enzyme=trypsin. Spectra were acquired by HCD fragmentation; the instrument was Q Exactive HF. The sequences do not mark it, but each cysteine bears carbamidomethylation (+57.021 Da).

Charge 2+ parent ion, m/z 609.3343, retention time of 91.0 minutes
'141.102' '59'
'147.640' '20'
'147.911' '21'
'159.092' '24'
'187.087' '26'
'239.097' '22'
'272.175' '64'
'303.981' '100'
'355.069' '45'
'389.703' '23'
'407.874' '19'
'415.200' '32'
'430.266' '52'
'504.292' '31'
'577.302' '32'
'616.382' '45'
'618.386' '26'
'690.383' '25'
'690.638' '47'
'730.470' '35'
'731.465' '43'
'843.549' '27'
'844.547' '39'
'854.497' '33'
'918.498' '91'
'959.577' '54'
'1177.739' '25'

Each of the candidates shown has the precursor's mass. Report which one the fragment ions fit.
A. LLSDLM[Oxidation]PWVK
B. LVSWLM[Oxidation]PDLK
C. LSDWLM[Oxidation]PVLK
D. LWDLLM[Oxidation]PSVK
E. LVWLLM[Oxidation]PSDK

It is D, LWDLLM[Oxidation]PSVK.

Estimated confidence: 0.99
Peak labels:
m/z 430.266: y4
m/z 577.302: y5 +M[Oxidation]
m/z 690.383: y6 +L
m/z 918.498: y8 +DL
m/z 415.200: b3 +LWD
m/z 854.497: y8-CH4SO
m/z 272.175: a2
m/z 159.092: immonium W